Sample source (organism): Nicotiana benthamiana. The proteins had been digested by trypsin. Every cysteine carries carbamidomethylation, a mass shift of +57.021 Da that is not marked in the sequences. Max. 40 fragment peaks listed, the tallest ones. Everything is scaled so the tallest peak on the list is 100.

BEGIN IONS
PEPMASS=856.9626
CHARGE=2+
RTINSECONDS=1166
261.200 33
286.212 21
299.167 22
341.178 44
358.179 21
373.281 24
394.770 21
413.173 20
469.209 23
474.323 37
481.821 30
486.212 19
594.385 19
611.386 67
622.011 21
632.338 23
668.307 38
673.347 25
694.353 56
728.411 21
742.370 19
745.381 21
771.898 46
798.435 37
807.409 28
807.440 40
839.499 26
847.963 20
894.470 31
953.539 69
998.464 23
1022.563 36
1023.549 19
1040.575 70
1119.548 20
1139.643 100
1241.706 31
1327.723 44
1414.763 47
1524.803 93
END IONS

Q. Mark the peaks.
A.
m/z 1139.643: y10
m/z 1524.803: y14-H2O
m/z 1040.575: y9
m/z 953.539: y8
m/z 611.386: y5
m/z 1414.763: y13
m/z 771.898: y14 2+
m/z 1327.723: y12
m/z 807.440: y15 2+
m/z 474.323: y4
m/z 798.435: y15-H2O 2+
m/z 1022.563: y9-H2O
m/z 839.499: y7
m/z 673.347: b7
m/z 373.281: y3
m/z 299.167: b3
m/z 847.963: prec-H2O 2+
m/z 1023.549: y9-NH3
m/z 742.370: b8-H2O

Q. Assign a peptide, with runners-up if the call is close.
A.
1. VAQSSTVSNLDHTIIK (confident, 99%)

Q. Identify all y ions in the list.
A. y3, y4, y5, y7, y8, y9, y10, y12, y13, y14 and y15.

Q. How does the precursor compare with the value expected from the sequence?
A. m/z calculated: 856.9625. Resulting error: +0.1 ppm.